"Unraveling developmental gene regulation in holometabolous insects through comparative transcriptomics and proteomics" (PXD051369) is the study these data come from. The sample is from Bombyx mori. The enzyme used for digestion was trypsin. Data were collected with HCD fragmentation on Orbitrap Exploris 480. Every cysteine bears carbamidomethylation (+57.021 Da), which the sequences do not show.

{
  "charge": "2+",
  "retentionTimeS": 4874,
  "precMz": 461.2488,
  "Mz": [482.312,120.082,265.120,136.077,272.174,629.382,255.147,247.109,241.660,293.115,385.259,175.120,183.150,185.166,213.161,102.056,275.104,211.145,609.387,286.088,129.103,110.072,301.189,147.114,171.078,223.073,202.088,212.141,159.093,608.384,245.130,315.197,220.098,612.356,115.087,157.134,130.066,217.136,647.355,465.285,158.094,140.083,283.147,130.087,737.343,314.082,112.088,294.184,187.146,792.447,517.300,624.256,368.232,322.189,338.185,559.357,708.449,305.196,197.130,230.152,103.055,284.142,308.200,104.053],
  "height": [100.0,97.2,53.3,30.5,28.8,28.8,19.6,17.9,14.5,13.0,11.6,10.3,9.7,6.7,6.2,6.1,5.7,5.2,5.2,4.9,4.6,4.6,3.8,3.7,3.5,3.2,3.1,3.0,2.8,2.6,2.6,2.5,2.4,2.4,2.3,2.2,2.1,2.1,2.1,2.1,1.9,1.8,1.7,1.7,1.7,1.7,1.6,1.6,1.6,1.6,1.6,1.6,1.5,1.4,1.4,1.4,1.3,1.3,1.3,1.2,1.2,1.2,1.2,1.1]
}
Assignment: EYFPLPR
Est. probability: 99%
Other contenders: none in contention
PTMs: none | Precursor error: +8.1 ppm | Matched intensity: 80% | Cleavages seen: 6 of 6 | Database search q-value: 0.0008 | Protein: Peptidase M3A/M3B catalytic domain-containing protein (A0A8R1WQU7) | Taxon: Bombyx mori | Residues the ladder does not order: none
Assignments: 102.056: a1; 112.088: imm R-NH3; 120.082: imm F; 136.077: imm Y; 158.094: y1-NH3; 175.120: y1; 183.150: internal PL-CO; 211.145: internal PL; 217.136: internal FP-CO; 241.660: y4 2+; 245.130: internal FP; 255.147: y2-NH3; 265.120: a2; 272.174: y2; 275.104: b2-H2O; 293.115: b2; 308.200: internal PLP; 315.197: y5 2+; 368.232: y3-NH3; 385.259: y3; 465.285: y4-NH3; 482.312: y4; 612.356: y5-NH3; 629.382: y5; 792.447: y6